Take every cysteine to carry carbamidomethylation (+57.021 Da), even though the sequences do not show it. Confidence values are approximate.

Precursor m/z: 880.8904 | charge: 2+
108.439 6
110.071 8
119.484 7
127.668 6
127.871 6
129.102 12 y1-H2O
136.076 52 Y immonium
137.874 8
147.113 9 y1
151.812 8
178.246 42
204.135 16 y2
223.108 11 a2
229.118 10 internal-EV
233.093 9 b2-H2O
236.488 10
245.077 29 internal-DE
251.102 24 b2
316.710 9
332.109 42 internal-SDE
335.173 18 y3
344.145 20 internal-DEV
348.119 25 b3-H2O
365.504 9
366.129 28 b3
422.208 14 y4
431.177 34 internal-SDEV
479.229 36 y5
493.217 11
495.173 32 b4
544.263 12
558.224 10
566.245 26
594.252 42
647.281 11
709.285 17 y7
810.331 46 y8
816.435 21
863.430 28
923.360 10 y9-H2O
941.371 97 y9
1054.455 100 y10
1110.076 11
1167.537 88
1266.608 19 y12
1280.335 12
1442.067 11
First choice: YSDEVIIMTDDGSMGK - confident
Mods: none
Calculated monoisotopic mass: 1759.7645 Da
Precursor mass error: +1.0 ppm
Intensity explained: 64%
Backbone bonds with an ion: 12 of 15
Observed mass: 1759.766 Da
Order not shown by the fragments: Y1-S2, V5-I6

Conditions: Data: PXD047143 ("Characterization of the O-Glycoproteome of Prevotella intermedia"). In terms of species, the sample is from Prevotella intermedia ATCC 25611 = DSM 20706. Sample details: strain: ATCC 25611. Digested with trypsin. Instrument: Orbitrap Fusion Lumos; fragmentation: HCD.